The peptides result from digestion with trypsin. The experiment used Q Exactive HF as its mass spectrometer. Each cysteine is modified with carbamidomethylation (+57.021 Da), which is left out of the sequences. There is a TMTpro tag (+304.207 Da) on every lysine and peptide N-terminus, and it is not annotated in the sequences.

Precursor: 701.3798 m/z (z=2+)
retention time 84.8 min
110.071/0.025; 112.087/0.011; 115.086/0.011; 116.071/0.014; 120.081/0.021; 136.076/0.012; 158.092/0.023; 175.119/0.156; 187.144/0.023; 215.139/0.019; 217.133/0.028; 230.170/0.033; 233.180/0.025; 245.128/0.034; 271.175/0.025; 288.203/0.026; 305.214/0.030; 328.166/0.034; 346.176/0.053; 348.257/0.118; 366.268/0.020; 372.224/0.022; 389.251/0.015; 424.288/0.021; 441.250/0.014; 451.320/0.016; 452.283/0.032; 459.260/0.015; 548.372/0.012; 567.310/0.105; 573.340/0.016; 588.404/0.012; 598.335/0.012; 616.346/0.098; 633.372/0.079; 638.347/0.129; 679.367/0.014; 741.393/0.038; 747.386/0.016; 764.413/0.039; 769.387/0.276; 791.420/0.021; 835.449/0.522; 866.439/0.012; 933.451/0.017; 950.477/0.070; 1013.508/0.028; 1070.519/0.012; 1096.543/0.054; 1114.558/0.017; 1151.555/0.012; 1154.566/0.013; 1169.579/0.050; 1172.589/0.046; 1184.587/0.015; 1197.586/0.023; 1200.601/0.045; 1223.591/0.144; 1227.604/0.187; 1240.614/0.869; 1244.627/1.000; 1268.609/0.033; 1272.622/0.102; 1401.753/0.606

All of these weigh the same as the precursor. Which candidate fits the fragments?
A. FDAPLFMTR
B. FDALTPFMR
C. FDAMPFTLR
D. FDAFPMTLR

FDAMPFTLR, candidate C.

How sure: 99%
Peak annotations: 175.119 y_1 | 288.203 y_2 | 389.251 y_3 | 633.372 y_5 | 764.413 y_6 | 835.449 y_7 | 950.477 y_8 | 452.283 b_1 | 567.310 b_2 | 638.347 b_3 | 769.387 b_4 | 866.439 b_5 | 1013.508 b_6 | 1114.558 b_7 | 158.092 y_1-17 | 271.175 y_2-17 | 372.224 y_3-17 | 616.346 y_5-17 | 747.386 y_6-17 | 933.451 y_8-17 | 1096.543 b_7-18 | 424.288 a_1 | 741.393 a_4 | 1401.753 prec | 328.166 int. PFT-18 | 346.176 int. PFT | 459.260 int. PFTL | 112.087 R-17 immonium | 120.081 F immonium | 305.214 tag ion